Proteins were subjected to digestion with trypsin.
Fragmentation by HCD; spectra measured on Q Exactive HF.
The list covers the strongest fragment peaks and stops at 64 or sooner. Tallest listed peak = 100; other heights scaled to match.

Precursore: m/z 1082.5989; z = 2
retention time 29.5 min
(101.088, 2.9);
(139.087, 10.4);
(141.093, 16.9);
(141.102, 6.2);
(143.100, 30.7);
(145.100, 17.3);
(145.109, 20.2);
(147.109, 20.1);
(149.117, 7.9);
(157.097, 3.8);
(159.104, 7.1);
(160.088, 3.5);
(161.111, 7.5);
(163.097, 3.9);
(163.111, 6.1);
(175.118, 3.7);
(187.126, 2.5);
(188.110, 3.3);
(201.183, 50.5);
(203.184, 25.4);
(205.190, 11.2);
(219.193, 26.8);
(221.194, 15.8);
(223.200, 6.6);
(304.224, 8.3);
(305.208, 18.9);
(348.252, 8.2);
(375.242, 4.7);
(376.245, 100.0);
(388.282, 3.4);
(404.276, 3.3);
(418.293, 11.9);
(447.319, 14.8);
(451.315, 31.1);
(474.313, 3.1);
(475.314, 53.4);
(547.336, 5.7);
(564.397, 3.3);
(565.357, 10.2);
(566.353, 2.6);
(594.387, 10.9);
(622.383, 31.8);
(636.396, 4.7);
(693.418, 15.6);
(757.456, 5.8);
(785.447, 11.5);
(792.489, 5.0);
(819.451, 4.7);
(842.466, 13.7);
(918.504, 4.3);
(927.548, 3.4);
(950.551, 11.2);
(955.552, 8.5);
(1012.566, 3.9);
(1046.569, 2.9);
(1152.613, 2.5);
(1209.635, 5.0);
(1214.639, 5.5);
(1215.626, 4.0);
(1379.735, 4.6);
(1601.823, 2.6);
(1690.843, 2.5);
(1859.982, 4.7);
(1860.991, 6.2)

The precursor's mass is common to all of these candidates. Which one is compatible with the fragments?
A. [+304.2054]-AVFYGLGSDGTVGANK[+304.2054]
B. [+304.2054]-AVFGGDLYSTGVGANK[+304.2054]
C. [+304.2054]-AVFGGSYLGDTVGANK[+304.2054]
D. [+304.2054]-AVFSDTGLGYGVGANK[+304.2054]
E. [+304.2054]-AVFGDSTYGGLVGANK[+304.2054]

A
Ion matches (b and y): 17 for A, 10 for B, 8 for C, 10 for D and 8 for E.

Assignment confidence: high, 99%
Peak labels:
157.097 → internal VG
305.208 → intact tag
348.252 → a1
376.245 → b1
447.319 → a2
451.315 → y1
475.314 → b2
565.357 → y2
594.387 → a3
622.383 → b3
636.396 → y3
693.418 → y4
757.456 → a4
785.447 → b4
792.489 → y5
842.466 → b5
950.551 → y7
955.552 → b6
1012.566 → b7
1152.613 → y9
1209.635 → y10
1214.639 → b9
1379.735 → y12